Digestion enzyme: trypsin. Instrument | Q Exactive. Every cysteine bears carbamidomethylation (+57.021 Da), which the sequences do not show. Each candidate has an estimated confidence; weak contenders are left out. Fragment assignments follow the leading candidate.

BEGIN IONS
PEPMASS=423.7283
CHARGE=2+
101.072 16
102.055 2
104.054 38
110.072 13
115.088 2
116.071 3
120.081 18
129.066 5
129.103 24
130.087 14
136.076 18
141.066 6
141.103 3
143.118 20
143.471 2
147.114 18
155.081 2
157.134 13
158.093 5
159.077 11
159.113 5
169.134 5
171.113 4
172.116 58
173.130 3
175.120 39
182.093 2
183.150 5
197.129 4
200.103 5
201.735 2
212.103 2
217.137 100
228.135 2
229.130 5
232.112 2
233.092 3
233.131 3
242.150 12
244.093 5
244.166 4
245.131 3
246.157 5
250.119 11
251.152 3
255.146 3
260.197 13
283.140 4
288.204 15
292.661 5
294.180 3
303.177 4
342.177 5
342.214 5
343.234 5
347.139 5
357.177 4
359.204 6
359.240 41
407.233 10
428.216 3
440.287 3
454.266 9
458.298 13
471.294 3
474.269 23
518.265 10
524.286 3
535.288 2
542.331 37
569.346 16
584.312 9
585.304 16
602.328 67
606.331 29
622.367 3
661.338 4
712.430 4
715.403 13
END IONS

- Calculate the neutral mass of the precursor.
  The expression (m/z − 1.00728) × 2 evaluates to 845.442 Da.

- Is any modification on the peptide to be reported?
  No, there is none to report.

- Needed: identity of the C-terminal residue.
  Arginine [R].

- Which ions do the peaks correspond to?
  175.120 -> y1+ +R | 246.157 -> y2+ +A | 359.240 -> y3+ +I | 474.269 -> y4+ +D | 602.328 -> y5+ +Q | 715.403 -> y6+ +I | 245.131 -> b2+ +MI | 158.093 -> y1-NH3+ | 229.130 -> y2-NH3+ | 342.214 -> y3-NH3+ | 584.312 -> y5-H2O+ | 585.304 -> y5-NH3+ | 292.661 -> y5-H2O++ | 217.137 -> a2+ | 242.150 -> internal IQ | 244.093 -> internal QD | 357.177 -> internal IQD | 428.216 -> internal QDIA | 101.072 -> immonium Q | 104.054 -> immonium M

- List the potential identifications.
  MIQDIAR (99%)